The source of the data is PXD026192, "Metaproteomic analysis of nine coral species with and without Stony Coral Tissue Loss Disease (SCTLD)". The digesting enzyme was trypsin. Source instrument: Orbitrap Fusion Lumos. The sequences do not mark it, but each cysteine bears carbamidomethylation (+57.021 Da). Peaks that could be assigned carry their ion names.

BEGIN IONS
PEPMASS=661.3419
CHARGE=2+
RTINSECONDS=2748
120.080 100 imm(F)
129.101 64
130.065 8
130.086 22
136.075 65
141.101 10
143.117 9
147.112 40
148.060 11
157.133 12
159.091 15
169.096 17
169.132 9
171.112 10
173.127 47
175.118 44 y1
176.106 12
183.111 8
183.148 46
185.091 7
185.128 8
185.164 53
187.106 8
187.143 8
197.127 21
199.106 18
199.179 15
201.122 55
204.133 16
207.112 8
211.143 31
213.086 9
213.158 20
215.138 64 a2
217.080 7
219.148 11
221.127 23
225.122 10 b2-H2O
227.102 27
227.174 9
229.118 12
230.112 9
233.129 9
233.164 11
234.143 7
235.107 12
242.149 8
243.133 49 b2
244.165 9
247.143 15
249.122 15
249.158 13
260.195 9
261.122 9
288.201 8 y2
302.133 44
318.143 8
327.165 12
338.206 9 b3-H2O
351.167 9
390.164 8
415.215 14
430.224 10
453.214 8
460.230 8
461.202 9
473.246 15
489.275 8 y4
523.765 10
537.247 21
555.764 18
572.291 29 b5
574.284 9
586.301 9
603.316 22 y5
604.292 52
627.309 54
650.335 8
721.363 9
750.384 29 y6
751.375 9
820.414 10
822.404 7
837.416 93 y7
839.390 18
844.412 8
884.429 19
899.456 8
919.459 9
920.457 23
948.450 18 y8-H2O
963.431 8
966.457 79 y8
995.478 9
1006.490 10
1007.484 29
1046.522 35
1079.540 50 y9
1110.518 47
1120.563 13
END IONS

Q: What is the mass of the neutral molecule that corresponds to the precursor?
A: 1320.669 Da, calculated as (m/z − 1.00728) × 2.

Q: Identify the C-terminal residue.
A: Arginine, R.

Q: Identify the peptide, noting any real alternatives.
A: {"ELLESFNNSLR": "secure, 99%"}

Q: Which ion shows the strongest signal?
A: Peak at m/z 120.080, assigned imm(F): the immonium ion of phenylalanine.

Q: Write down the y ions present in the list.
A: y1, y2, y4, y5, y6, y7, y8 and y9.

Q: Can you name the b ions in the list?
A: b2 and b5.